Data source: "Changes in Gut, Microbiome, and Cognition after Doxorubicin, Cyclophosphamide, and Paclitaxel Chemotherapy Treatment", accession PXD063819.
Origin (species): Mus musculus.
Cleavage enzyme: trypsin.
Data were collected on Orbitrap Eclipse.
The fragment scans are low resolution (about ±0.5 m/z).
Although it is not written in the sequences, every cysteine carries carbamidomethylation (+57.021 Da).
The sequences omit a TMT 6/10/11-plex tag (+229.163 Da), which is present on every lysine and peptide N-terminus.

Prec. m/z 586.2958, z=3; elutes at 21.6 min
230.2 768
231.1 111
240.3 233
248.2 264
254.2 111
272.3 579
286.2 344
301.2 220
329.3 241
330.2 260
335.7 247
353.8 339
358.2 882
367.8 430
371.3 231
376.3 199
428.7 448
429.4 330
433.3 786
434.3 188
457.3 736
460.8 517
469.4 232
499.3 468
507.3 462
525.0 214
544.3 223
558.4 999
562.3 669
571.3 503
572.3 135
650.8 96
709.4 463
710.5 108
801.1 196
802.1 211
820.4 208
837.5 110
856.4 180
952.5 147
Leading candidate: M[Oxidation]GHYADQFEGK, probability 0.99
Modified residues: oxidation on M1
Formula: C72[13C]8H119N17[15N]2O23S
Error: -0.0 ppm
Intensity explained: 41%
Backbone bonds with an ion: 8 of 10
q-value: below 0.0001
Species: Mus musculus
Residues whose order the peaks leave open: M1-H3
Ion assignments: b3^2 (286.2); y1-18 (358.2); b4^2 (367.8); y1 (376.3); y2 (433.3); b6^2 (460.8); b7^2 (525.0); y3-18 (544.3); y3 (562.3); b3 (571.3); b3 isotope (572.3); y4 (709.4); y4 isotope (710.5); y5 (837.5); y6 (952.5)